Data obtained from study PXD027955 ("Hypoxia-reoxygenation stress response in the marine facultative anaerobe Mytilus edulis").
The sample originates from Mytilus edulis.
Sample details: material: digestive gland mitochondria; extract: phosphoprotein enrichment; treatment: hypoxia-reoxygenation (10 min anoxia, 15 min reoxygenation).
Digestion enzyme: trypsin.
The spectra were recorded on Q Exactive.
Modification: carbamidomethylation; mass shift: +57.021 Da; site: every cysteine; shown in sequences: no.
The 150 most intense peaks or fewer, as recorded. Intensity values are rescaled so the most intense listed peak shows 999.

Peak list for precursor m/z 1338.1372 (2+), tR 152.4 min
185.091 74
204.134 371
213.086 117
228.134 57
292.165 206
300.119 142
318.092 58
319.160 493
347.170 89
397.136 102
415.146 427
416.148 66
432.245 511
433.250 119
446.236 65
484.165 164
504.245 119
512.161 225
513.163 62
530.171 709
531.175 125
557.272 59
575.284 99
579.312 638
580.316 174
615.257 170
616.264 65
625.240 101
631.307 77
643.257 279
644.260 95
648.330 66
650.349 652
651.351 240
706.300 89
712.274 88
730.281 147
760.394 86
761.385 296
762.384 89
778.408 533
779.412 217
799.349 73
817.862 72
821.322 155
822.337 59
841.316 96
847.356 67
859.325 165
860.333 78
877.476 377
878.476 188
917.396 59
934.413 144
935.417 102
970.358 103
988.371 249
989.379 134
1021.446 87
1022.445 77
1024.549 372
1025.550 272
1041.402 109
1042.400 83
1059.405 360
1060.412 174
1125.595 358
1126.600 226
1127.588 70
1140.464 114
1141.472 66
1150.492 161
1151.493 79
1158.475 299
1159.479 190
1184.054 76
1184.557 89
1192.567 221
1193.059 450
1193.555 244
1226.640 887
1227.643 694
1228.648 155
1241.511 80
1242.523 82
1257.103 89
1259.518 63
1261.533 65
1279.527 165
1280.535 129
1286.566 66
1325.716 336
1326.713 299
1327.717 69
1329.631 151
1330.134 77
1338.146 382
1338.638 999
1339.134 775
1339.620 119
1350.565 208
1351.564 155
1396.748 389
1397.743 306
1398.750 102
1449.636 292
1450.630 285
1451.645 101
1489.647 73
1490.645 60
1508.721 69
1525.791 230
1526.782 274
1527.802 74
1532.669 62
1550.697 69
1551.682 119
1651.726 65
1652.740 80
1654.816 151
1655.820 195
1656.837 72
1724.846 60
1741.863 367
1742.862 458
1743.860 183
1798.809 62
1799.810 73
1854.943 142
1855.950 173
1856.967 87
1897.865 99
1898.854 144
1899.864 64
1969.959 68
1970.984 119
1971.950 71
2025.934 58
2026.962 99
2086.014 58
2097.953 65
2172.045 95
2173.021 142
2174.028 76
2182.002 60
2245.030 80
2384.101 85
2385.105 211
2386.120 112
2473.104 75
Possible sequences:
  YKPDSDDLSEEAVTTFVQAFLDGK (0.99)
Elemental formula: C119H179N27O43; Mass error: -1.9 ppm; Intensity explained: 71%; Protein match: Protein disulfide-isomerase (MEDL_49254, A0A8S3TYR7); Position in protein: 323-346; Residues whose order the peaks leave open: Y1-K2, P3-D4, S5-D6, G23-K24
Fragment annotation: 204.13 (y2), 319.16 (y3), 432.25 (y4), 579.31 (y5), 650.35 (y6), 778.41 (y7), 877.48 (y8), 1024.55 (y9), 1125.60 (y10), 1226.64 (y11), 1325.72 (y12), 1396.75 (y13), 1525.79 (y14), 1654.82 (y15), 1741.86 (y16), 1854.94 (y17), 1969.96 (y18), 2172.05 (y20), 2384.10 (y22), 1192.57 (y22 2+), 292.17 (b2), 504.25 (b4), 706.30 (b6), 821.32 (b7), 934.41 (b8), 1021.45 (b9), 1150.49 (b10), 1279.53 (b11), 1350.57 (b12), 1449.64 (b13), 1550.70 (b14), 1651.73 (b15), 1798.81 (b16), 1897.87 (b17), 2025.93 (b18), 760.39 (y7-H2O), 761.39 (y7-NH3), 1724.85 (y16-NH3), 1184.05 (y22-NH3 2+), 917.40 (b8-NH3), 1261.53 (b11-H2O), 1532.67 (b14-H2O), 817.86 (b15-NH3 2+), 1329.63 (precursor-NH3 2+), 185.09 (internal PD-CO), 213.09 (internal PD), 228.13 (internal VQ), 300.12 (internal PDS), 318.09 (internal DSD), 347.17 (internal QAF), 415.15 (internal PDSD), 446.24 (internal FVQA), 530.17 (internal PDSDD), 643.26 (internal PDSDDL), 416.15 (internal PDSD iso1), 433.25 (y4 iso1), 531.18 (internal PDSDD iso1), 580.32 (y5 iso1), 644.26 (internal PDSDDL iso1), 651.35 (y6 iso1), 762.38 (y7-NH3 iso1), 779.41 (y7 iso1), 878.48 (y8 iso1), 935.42 (b8 iso1), 1022.45 (b9 iso1), 1025.55 (y9 iso1), 1126.60 (y10 iso1), 1151.49 (b10 iso1), 1184.56 (y22-NH3 2+ iso1), 1193.06 (y22 2+ iso1), 1193.56 (y22 2+ iso2), 1227.64 (y11 iso1), 1228.65 (y11 iso2), 1280.54 (b11 iso1), 1326.71 (y12 iso1), 1327.72 (y12 iso2), 1330.13 (precursor-NH3 2+ iso1), 1351.56 (b12 iso1), 1397.74 (y13 iso1), 1398.75 (y13 iso2), 1450.63 (b13 iso1), 1451.65 (b13 iso2), 1526.78 (y14 iso1), 1652.74 (b15 iso1), 1655.82 (y15 iso1), 1656.84 (y15 iso2), 1742.86 (y16 iso1), 1743.86 (y16 iso2), 1799.81 (b16 iso1), 1855.95 (y17 iso1), 1856.97 (y17 iso2), 1898.85 (b17 iso1), 1899.86 (b17 iso2), 2385.11 (y22 iso1), 2386.12 (y22 iso2)